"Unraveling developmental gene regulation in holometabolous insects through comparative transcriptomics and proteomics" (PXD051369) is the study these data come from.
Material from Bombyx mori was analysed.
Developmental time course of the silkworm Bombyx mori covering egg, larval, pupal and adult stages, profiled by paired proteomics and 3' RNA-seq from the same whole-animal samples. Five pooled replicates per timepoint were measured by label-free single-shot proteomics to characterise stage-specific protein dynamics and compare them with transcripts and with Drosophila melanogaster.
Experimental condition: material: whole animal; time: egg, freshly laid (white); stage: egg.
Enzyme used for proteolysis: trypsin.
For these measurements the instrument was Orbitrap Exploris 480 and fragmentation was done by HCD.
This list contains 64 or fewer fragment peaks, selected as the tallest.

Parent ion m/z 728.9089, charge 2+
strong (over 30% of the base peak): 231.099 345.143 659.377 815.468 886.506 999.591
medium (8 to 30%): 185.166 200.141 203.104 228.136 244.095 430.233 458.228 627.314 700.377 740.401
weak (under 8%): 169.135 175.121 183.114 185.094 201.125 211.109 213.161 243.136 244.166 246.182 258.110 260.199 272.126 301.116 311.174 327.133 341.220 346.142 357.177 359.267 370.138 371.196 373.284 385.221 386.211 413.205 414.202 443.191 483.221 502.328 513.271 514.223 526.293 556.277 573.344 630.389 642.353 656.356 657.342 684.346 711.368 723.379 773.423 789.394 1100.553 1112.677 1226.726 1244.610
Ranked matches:
1) TENILAGQQELIK - 0.99
Calculated mass: 1455.7933 Da
Mass error: +6.8 ppm
Explained intensity: 56%
Bonds covered: 9 of 12
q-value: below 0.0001
Assignments:
345.143 b3
886.506 y8
999.591 y9
231.099 b2
815.468 y7
200.141 internal NI-CO
203.104 a2
458.228 b4
430.233 a4
228.136 internal NI
244.095 internal EN
1226.726 y11
243.136 internal EL
1112.677 y10
373.284 y3
502.328 y4
260.199 y2
357.177 internal ENI
630.389 y5
371.196 internal QEL
327.133 b3-H2O
341.220 internal NIL
258.110 internal QE
443.191 internal GQQE
642.353 b6